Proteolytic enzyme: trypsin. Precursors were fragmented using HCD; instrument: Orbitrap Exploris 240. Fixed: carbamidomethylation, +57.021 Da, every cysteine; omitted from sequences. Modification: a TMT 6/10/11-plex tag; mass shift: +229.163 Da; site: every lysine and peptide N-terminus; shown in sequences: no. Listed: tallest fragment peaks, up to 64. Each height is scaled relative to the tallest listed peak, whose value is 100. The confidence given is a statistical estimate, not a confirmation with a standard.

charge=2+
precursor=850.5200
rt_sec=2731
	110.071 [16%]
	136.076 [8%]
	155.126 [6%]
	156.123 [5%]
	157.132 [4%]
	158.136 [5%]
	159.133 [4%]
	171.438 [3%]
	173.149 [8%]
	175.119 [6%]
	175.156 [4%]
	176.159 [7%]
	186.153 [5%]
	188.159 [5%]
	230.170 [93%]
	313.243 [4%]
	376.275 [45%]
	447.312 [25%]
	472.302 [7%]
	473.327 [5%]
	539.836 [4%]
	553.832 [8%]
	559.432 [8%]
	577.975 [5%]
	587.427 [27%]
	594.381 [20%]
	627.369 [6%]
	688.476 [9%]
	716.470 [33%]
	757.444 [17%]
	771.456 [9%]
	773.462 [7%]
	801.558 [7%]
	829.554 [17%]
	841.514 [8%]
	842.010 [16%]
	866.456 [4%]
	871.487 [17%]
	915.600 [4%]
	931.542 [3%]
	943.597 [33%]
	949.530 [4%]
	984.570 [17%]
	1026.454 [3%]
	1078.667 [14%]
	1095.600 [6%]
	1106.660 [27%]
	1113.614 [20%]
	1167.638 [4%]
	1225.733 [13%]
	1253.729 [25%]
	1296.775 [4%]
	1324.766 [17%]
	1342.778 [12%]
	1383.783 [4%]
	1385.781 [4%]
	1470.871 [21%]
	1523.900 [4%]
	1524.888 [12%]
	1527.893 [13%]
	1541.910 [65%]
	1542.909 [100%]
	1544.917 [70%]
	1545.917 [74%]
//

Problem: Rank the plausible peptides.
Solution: KELNYFAK
Chance of being right: 99%

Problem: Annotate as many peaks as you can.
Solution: 136.076 Imm-Y, 230.170 whole tag, 376.275 y1, 447.312 y2, 472.302 b4++, 553.832 b5++, 559.432 a1, 587.427 b1, 594.381 y3, 627.369 b6++, 688.476 a2, 716.470 b2, 757.444 y4, 801.558 a3, 829.554 b3, 841.514 p-H2O++, 842.010 p-NH3++, 871.487 y5, 915.600 a4, 943.597 b4, 984.570 y6, 1078.667 a5, 1095.600 y7-H2O, 1106.660 b5, 1113.614 y7, 1225.733 a6, 1253.729 b6, 1296.775 a7, 1324.766 b7

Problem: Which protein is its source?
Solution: Phosphoglycerate kinase 1 (Pgk1, P09411), residues 192 to 199.